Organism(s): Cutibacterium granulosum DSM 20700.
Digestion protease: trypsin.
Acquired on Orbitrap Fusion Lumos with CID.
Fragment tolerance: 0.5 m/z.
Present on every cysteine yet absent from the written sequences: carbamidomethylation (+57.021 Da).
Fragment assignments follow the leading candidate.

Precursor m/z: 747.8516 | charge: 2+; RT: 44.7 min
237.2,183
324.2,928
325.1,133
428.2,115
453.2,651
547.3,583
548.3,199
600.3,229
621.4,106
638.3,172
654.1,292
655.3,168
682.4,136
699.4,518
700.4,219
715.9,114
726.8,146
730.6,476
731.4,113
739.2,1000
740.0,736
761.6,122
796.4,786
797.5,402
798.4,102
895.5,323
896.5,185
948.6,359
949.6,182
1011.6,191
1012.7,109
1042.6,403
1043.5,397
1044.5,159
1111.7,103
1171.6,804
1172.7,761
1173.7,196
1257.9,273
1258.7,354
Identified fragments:
y5 638.3
y7 796.4
y8 895.5
y9 1042.6
y10 1171.6
b2 324.2
b4 600.3
b5 699.4
y3 or b3 453.2
precursor-H2O(2+) 739.2
b5+i 700.4
y7+i 797.5
Top hit: WHEFVGTGQFMR [0.99]
Modifications: none
Share of listed intensity explained: 48%
Cleavages seen: 5 of 11
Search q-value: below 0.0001
Protein match: Putative ABC transporter (H641_08038, U1F827)
Protein positions: 336-347
Protein's organism: Cutibacterium granulosum
Observed mass: 1493.689 Da